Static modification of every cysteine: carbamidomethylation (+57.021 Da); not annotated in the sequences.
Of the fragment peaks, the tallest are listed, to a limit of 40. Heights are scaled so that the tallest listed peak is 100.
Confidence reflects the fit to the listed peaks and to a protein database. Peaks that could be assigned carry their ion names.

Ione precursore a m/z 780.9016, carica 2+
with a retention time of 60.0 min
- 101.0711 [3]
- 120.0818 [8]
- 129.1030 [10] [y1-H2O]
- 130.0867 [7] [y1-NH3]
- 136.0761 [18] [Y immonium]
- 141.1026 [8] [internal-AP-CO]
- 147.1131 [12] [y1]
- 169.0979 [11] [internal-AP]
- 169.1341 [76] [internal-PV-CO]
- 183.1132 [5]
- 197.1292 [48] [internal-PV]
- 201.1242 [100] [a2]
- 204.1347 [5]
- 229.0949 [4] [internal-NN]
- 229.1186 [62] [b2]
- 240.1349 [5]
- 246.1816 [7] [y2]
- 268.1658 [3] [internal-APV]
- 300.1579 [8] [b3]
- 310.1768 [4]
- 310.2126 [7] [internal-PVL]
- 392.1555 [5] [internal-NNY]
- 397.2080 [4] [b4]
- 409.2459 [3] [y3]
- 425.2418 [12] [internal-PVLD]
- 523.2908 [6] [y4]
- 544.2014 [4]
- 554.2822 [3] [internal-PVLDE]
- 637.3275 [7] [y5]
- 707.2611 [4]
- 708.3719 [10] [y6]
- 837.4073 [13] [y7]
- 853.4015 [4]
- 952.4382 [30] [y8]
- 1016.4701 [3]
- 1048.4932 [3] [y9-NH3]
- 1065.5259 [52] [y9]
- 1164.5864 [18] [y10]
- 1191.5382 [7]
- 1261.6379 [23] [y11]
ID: DLAPVLDEANNYVK
P(correct): 0.99
Close rivals: -
Chemical formula: C69H109N17O24
Precursor error: +3.5 ppm
Intensity explained: 92%
Cleavages seen: 12 of 13
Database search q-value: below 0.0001
Order taken from the database: D1-L2

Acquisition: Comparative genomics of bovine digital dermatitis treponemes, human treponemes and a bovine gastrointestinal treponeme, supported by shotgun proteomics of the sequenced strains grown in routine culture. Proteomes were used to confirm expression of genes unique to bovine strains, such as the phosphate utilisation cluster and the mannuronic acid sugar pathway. Sample details: material: cell pellet. Cleavage enzyme: trypsin. Measured on Q Exactive.